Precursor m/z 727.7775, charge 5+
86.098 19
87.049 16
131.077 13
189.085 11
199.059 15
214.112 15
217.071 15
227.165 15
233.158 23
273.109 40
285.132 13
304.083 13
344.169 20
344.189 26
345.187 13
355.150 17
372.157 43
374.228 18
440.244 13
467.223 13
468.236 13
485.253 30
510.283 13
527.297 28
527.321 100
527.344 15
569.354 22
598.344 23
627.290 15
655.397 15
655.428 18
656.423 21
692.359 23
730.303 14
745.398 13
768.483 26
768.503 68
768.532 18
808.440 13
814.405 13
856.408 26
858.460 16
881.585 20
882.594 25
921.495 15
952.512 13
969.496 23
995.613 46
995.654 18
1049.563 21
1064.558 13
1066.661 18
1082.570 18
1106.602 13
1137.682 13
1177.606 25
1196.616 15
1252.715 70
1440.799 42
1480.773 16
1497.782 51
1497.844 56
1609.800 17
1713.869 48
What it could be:
* SANVILFIDEIHTIVGAGASEGGMDAANILKPALAR 90%
Mods: none | Molecular formula: C160H264N44O50S | Mass error: -18.6 ppm | Source protein: Chaperone protein ClpB (clpB, P71404) | Position in protein: 267-302 | Taxon: Helicobacter pylori | Measured neutral mass: 3633.851 Da | Order not shown by the fragments: S1-L6, F7-A17, G18-A19, S20-E21, G23-M24, P32-R36
Interpreted peaks: {"y5": 527.321, "y6": 655.428, "y7": 768.503, "y8": 881.585, "y9": 995.654, "y10": 1066.661, "y11": 1137.682, "y11++": 569.354, "y12": 1252.715, "y14": 1440.799, "y15": 1497.844, "y17": 1713.869, "y19++": 921.495, "b6": 598.344, "y15-NH3": 1480.773, "y16-NH3": 1609.800, "y23-H2O++": 1082.570, "b5-NH3": 468.236, "b19-H2O++": 952.512, "imm L/I": 86.098}

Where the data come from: The sample: organism: Helicobacter pylori. Digestion enzyme: trypsin.